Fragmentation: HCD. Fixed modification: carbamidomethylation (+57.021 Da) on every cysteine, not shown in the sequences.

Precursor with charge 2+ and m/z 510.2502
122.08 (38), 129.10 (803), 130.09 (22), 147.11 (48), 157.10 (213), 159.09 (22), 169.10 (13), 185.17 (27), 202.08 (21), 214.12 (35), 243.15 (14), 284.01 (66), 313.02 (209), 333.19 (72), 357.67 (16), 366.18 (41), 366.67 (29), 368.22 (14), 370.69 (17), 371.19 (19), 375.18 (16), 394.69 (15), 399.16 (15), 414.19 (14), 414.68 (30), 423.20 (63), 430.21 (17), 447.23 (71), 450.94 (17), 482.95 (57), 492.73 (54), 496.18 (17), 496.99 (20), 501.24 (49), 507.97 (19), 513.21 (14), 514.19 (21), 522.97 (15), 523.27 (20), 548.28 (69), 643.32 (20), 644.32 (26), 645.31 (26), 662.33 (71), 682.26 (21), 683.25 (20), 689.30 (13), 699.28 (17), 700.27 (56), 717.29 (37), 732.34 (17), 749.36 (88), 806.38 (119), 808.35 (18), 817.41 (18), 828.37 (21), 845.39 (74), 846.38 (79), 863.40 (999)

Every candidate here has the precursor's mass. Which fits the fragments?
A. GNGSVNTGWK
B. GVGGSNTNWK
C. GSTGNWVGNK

B, GVGGSNTNWK. Ion types: b and y; matched: 2 for A, 11 for B and 1 for C.

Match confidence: high, 99%
Peak annotations: 147.11 y1, 333.19 y2, 447.23 y3, 548.28 y4, 662.33 y5, 749.36 y6, 375.18 y6^2, 806.38 y7, 863.40 y8, 157.10 b2, 214.12 b3, 130.09 y1-NH3, 430.21 y3-NH3, 644.32 y5-H2O, 366.18 y6-H2O^2, 366.67 y6-NH3^2, 394.69 y7-H2O^2, 845.39 y8-H2O, 846.38 y8-NH3, 423.20 y8-H2O^2, 129.10 a2, 501.24 prec-H2O^2, 202.08 int(SN), 159.09 imm. W